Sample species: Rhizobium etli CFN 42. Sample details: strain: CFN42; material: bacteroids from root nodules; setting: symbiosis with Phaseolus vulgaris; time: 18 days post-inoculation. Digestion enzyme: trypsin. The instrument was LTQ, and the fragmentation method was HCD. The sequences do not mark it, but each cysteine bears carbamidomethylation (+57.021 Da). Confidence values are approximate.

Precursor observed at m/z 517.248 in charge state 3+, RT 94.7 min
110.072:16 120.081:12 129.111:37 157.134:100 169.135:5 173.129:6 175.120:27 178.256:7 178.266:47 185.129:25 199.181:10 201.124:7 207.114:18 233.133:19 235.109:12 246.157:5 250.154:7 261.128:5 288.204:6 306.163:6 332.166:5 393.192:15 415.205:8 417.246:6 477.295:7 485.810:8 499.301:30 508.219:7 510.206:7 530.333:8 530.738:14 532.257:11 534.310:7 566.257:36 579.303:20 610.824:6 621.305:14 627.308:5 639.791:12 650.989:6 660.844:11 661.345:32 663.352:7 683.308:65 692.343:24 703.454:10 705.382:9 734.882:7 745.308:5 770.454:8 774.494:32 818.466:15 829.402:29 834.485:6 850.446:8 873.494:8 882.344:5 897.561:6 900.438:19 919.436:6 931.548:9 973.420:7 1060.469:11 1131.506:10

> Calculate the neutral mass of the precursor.
The expression (m/z − 1.00728) × 3 evaluates to 1548.722 Da.

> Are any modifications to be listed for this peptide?
No.

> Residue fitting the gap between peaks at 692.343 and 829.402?
gap=137.059; residue=histidine (H); residue mass=137.059

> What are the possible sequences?
AISFACAHAIDMSR
Conf.: very strong

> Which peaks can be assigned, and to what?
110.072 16 imm(H)
120.081 12 imm(F)
129.111 37 ?
157.134 100 a2
169.135 5 ?
173.129 6 internal-IS-CO
175.120 27 y1
178.256 7 ?
178.266 47 ?
185.129 25 b2
199.181 10 ?
201.124 7 internal-IS
207.114 18 internal-SF-CO
233.133 19 ?
235.109 12 internal-SF
246.157 5 ?
250.154 7 ?
261.128 5 ?
288.204 6 ?
306.163 6 ?
332.166 5 ?
393.192 15 y3
415.205 8 y7 2+
417.246 6 ?
477.295 7 ?
485.810 8 ?
499.301 30 ?
508.219 7 y4
510.206 7 ?
530.333 8 ?
530.738 14 y9 2+
532.257 11 ?
534.310 7 ?
566.257 36 y10 2+
579.303 20 ?
610.824 6 ?
621.305 14 y5
627.308 5 ?
639.791 12 y11 2+
650.989 6 ?
660.844 11 ?
661.345 32 ?
663.352 7 ?
683.308 65 y12 2+
692.343 24 y6
703.454 10 ?
705.382 9 ?
734.882 7 ?
745.308 5 ?
770.454 8 ?
774.494 32 ?
818.466 15 ?
829.402 29 y7
834.485 6 ?
850.446 8 ?
873.494 8 ?
882.344 5 ?
897.561 6 ?
900.438 19 y8
919.436 6 ?
931.548 9 ?
973.420 7 ?
1060.469 11 y9
1131.506 10 y10

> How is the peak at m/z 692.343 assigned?
The ion y6 accounts for m/z 692.343: the last 6 residues (AIDMSR), charge 1+.

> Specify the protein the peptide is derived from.
3-methylmercaptopropionyl-CoA dehydrogenase (RHE_CH00905, Q2KBS0), residues 364 to 377.

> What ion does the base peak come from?
The peak at m/z 157.134 comes from a2, that is, the first 2 residues (AI), charge 1+, minus CO.

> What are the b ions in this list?
b2.